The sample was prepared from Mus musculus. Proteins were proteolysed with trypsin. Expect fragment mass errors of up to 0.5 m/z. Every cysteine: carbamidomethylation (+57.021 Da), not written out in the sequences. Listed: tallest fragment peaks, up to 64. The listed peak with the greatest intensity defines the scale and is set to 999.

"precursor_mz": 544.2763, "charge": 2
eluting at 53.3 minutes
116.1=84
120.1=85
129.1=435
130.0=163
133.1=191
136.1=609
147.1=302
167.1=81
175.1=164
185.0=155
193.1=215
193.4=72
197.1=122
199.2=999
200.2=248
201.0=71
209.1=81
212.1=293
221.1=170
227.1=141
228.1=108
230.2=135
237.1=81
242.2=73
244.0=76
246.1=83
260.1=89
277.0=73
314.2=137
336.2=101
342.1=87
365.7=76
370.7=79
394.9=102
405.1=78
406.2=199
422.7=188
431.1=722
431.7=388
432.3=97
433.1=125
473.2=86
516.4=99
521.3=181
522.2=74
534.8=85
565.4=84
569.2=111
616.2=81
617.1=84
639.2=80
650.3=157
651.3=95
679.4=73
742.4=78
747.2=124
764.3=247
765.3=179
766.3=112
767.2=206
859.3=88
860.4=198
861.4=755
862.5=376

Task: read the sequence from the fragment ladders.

For the precursor at m/z 544.2763 in charge state 2+, the neutral mass is 1086.538 Da.

Reading from the C-terminal end, the y series starts at water plus a proton (19.018):
y1 147.1: +128.1 = K/Q
y2 246.1: +99.0 = V
y3 406.2: +160.1 = C(+57.02)
y4 521.3: +115.1 = D
y5 650.3: +129.0 = E
y6 764.3: +114.0 = N
y7 861.4: +97.1 = P
Last y ion to MH+: 226.1 = a mass that would fit E + P, or L/I + L/I

Reading, N- to C-terminus: {226.1}PNEDCV(K/Q) (unresolved stretches are given as masses).

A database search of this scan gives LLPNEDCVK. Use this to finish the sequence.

226.1: LL, 226.168 by calculation
Its calculated mass is 1086.538 Da, and the precursor gives 1086.538.

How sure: 0.99
Assigned peaks:
a2: 199.2
y7: 861.4
y7²⁺: 431.1
y1-H2O: 129.1
y7 M+1: 862.5
y1: 147.1
y6: 764.3
y3: 406.2
y4: 521.3
y5: 650.3
b2: 227.1
y6-NH3: 747.2
y2: 246.1
b2-H2O: 209.1
y4 M+1: 522.2